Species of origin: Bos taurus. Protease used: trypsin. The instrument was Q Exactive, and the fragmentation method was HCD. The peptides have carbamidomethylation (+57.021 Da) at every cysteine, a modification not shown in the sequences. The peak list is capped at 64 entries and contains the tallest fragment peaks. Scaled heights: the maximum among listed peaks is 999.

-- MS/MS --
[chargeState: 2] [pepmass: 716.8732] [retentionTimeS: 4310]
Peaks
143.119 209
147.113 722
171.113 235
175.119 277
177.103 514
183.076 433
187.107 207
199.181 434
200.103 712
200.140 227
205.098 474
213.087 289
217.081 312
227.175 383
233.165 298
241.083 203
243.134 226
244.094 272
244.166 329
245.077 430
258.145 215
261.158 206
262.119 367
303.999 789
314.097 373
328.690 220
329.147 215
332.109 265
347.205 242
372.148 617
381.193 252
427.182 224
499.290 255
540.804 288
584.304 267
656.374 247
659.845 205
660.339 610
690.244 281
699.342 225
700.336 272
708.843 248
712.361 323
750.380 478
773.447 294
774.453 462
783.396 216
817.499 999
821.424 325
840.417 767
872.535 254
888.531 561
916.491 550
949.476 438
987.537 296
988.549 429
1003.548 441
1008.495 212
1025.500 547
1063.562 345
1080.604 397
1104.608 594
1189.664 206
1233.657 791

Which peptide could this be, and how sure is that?
AQETDAPLFLATR
Reliability: confident

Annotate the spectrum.
175.12 y1; 183.08 b2-NH3; 200.10 b2; 329.15 b3; 347.21 y3; 817.50 y7; 888.53 y8; 1003.55 y9; 1104.61 y10; 1233.66 y11
Probable second peptide in the scan: GFGFGQGAGALVHSE (2+), giving 205.10 b2; 262.12 b3; 584.30 y5; 712.36 y7; 840.42 y9; 1025.50 y11